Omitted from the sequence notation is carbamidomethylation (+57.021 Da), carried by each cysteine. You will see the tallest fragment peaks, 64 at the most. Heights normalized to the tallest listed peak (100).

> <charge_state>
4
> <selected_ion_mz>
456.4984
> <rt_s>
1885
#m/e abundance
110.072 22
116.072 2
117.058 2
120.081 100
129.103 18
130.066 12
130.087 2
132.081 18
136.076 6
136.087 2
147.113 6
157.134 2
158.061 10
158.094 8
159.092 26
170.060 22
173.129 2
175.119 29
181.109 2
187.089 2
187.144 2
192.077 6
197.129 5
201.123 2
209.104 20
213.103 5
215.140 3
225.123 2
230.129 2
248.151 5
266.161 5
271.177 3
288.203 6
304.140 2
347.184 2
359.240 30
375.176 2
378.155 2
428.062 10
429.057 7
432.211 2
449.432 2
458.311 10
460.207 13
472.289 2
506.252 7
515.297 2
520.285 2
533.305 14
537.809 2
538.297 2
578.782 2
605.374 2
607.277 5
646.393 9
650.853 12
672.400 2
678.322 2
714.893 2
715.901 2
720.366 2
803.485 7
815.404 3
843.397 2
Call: WAHKPEDRPTFVALR (confident, 99%)
PTMs: none
Calculated mass: 1821.9638 Da
Observed mass: 1821.964 Da
Stretches of unproven order: W1-H3, P5-E6, D7-R8, P9-T10
Assignments: {"175.12": "y1", "288.20": "y2", "359.24": "y3", "458.31": "y4", "605.37": "y5", "803.49": "y7", "537.81": "y9²⁺", "650.85": "y11²⁺", "714.89": "y12²⁺", "158.09": "y1-NH3", "271.18": "y2-NH3", "506.25": "b4-NH3", "230.13": "a2", "181.11": "internal AH-CO", "209.10": "internal AH", "266.16": "internal HK", "110.07": "Imm-H", "120.08": "Imm-F", "159.09": "Imm-W"}

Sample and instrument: Source species: Homo sapiens. Acquired with HCD fragmentation.